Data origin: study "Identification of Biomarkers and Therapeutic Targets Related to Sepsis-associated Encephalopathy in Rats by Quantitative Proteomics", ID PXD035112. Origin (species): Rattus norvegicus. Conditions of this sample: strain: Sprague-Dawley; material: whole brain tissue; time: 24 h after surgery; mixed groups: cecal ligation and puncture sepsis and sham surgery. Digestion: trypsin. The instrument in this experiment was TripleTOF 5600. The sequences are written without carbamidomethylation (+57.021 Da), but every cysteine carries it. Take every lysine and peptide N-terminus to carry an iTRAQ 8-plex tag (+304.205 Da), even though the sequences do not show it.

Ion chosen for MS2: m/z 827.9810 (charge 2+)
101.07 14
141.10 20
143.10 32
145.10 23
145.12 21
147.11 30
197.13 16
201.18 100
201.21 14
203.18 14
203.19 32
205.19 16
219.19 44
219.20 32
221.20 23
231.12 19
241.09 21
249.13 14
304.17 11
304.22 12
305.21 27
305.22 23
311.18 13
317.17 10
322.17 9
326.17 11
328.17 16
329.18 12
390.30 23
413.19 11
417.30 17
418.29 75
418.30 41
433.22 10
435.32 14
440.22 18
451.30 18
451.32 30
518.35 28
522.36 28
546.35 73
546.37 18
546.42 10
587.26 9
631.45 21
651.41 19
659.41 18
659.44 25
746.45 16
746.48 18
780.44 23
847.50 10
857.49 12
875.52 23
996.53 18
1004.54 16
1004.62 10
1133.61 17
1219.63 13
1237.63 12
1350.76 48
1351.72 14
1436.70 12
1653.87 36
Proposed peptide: LQLSEEEAK, 99%
Mods: only the fixed ones; Molecular formula: C58[13C]14H123N17[15N]2O24; Theoretical neutral mass: 1653.9399 Da; Backbone bonds with an ion: 8 of 8; Protein match: Unconventional myosin-Va (Myo5a, Q9QYF3); Location: 971-979; Measured neutral mass: 1653.947 Da; Stretches of unproven order: none
Identified fragments:
101.07 Imm-Q
311.18 internal QLS-H2O
329.18 internal QLS
390.30 a1
418.30 b1
451.32 y1
518.35 a2
522.36 y2
546.35 b2
631.45 a3
651.41 y3
659.44 b3
746.48 b4
780.44 y4
875.52 b5
996.53 y6
1004.54 b6
1133.61 b7
1219.63 y8-H2O